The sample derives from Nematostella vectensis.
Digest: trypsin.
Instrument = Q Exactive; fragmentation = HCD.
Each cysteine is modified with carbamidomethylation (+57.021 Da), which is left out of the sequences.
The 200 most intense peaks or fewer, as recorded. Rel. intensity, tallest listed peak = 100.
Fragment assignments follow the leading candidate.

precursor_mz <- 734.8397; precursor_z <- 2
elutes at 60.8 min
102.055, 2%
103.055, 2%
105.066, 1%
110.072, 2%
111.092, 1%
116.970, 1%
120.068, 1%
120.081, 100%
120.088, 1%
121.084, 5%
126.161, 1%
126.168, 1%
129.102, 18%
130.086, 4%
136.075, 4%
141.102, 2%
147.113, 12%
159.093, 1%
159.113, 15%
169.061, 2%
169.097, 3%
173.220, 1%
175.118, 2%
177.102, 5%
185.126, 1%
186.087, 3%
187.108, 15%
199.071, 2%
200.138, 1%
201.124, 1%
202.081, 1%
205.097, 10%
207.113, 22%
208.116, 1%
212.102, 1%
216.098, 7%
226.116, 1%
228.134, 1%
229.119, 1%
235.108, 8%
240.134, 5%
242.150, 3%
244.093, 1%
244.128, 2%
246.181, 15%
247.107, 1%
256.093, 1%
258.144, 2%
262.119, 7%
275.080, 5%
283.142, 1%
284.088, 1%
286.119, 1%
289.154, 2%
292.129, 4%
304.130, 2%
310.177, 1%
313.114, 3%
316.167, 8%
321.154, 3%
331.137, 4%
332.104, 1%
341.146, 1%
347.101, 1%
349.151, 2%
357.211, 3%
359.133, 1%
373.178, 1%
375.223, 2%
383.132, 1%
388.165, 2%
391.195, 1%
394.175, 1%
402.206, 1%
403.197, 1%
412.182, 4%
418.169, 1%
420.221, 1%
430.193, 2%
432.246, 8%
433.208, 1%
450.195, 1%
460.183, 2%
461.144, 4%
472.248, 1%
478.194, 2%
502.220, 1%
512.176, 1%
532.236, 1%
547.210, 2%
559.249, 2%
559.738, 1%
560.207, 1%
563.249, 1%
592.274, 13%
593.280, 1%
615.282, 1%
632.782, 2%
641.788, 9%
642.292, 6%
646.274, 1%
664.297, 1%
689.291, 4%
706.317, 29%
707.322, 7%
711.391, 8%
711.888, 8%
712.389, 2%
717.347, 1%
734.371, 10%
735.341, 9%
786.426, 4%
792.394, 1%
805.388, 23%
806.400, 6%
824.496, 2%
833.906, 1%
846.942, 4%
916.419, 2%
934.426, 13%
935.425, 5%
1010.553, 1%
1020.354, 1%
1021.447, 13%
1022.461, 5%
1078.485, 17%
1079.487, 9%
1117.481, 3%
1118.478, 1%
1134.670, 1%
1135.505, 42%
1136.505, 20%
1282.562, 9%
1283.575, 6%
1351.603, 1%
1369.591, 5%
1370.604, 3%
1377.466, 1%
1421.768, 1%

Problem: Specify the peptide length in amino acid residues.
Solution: 14 residues long.

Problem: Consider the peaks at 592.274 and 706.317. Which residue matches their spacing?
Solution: They sit 114.043 apart, and that matches asparagine (N) (residue mass 114.043).

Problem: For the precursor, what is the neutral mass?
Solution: 1467.665 Da; that is (m/z − 1.00728) times 2.

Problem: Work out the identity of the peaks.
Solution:
ion	m/z
y1+	147.113
y2+	246.181
y3+	375.223
y4+	432.246
y5+	592.274
y6+	706.317
y7+	805.388
y7++	403.197
y8+	934.426
y9+	1021.447
y10+	1078.485
y11+	1135.505
y12+	1282.562
y12++	641.788
y13+	1369.591
b2+	187.108
b4+	391.195
b7+	664.297
y1-H2O+	129.102
y1-NH3+	130.086
y3-H2O+	357.211
y6-NH3+	689.291
y8-H2O+	916.419
y11-H2O+	1117.481
y11-H2O++	559.249
y11-NH3++	559.738
y12-H2O++	632.782
y13-H2O+	1351.603
b2-H2O+	169.097
b3-H2O+	316.167
b7-H2O+	646.274
a2+	159.113
int(FG-CO)	177.102
int(EV-CO)	201.124
int(GGS)	202.081
int(FG)	205.097
int(SF-CO)	207.113
int(EV)	229.119
int(SF)	235.108
int(FGG)	262.119
int(NC)	275.080
int(SFG)	292.129
int(NCG)	332.104
int(CGE)	347.101
int(SFGG)	349.151
int(SEVN)	430.193
int(NCGE)	461.144
Imm-E	102.055
Imm-F	120.081
Imm-F 13C	121.084
int(SF-CO) 13C	208.116
y5+ 13C	593.280
y12++ 13C	642.292
y6+ 13C	707.322
y8+ 13C	935.425
y10+ 13C	1079.487
y11-H2O+ 13C	1118.478
y11+ 13C	1136.505
y12+ 13C	1283.575
y13+ 13C	1370.604

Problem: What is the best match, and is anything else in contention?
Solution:
  VSFGGSEVNCGEVK (confident)

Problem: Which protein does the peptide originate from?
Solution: Uncharacterized protein (NEMVEDRAFT_v1g238827, A7RJX0), residues 83 to 96.

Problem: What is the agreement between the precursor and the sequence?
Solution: Error in ppm: -1.1 (calculated m/z 734.8405).